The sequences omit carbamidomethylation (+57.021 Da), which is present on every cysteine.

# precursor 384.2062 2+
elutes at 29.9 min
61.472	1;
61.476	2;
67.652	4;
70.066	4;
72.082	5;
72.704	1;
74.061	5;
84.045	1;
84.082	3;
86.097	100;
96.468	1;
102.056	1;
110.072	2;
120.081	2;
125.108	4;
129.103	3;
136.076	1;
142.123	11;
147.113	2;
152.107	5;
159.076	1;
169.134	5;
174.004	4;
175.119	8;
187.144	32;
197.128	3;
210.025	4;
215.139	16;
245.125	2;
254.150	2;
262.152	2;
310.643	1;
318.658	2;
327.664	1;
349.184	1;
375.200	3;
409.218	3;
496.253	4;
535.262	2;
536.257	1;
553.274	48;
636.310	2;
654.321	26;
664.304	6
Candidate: LTGSFSR (confident, 99%)
Modified residues: none | Error: +0.6 ppm | Backbone bonds with an ion: 6 of 6 | Protein: Dolichyl-diphosphooligosaccharide--protein glycosyltransferase subunit 1 (WBGene00098471, A0A2A6CAG0) | Organism: Pristionchus pacificus | Measured neutral mass: 766.398 Da | Order not fixed by the main ion series: none
Annotation:
86.097 imm. L/I
553.274 y5
187.144 a2
654.321 y6
215.139 b2
175.119 y1
74.061 imm. T
496.253 y4
375.200 parent-H2O²⁺
197.128 b2-H2O
409.218 y3
120.081 imm. F
318.658 y6-H2O²⁺
262.152 y2
636.310 y6-H2O
254.150 b3-H2O
535.262 y5-H2O
245.125 y2-NH3
327.664 y6²⁺
159.076 TG internal

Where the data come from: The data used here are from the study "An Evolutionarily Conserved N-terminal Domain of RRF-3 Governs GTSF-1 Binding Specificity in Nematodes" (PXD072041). The study covers Caenorhabditis briggsae and Pristionchus pacificus. The sample: material: whole animals (gravid adults); genotype: wild type; treatment: IgG control (rabbit IgG); time: adult; extract: immunoprecipitation. Cleaved with trypsin. How were the spectra acquired? On Q Exactive Plus, using HCD.